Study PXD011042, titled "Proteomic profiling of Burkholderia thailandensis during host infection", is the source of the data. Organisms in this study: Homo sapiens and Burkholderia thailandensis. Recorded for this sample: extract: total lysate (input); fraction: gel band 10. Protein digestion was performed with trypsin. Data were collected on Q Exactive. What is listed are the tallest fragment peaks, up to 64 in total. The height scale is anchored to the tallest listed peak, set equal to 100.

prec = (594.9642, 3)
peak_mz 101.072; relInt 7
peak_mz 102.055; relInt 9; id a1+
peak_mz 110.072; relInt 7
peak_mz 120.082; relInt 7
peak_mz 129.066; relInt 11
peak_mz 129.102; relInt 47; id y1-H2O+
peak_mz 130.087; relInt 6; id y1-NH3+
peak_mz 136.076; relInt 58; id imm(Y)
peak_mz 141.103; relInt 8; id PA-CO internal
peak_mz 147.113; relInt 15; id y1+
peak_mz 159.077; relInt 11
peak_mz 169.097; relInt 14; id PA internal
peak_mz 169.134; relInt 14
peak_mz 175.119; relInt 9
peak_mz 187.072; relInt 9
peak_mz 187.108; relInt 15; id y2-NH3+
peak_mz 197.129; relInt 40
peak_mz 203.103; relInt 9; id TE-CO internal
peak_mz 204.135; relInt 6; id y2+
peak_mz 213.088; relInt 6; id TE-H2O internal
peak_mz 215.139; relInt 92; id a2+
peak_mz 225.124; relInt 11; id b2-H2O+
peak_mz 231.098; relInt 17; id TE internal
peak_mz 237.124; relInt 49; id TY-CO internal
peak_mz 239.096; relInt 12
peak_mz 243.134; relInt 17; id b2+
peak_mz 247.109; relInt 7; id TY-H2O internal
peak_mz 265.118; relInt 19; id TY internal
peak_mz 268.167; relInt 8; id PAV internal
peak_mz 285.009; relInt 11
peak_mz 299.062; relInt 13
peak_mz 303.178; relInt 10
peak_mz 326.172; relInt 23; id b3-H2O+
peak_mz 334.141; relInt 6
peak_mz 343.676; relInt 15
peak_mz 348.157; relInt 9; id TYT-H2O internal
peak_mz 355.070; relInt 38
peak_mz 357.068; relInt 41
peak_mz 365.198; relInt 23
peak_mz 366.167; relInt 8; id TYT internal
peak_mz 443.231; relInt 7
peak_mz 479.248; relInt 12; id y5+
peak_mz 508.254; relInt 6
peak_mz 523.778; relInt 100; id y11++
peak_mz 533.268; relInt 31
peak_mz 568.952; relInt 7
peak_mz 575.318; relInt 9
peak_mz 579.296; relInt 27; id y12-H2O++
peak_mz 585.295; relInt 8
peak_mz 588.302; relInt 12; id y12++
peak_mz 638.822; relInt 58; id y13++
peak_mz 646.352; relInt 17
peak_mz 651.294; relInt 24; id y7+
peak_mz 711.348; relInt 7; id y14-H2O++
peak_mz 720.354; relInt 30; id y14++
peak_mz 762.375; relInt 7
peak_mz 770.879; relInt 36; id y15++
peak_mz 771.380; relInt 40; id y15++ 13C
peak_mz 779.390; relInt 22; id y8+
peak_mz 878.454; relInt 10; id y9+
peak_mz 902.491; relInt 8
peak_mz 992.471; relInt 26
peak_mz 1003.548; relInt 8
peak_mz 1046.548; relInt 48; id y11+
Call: EITYTEPAVKGDTSSGK (prob. 99%)
Mods: none
Chemical formula: C76H123N19O30
Mass error: +1.4 ppm
Cleavages seen: 11 of 16
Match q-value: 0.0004
Source protein: Elongation factor P (efp, Q2SXS7)
Precursor neutral mass: 1781.871 Da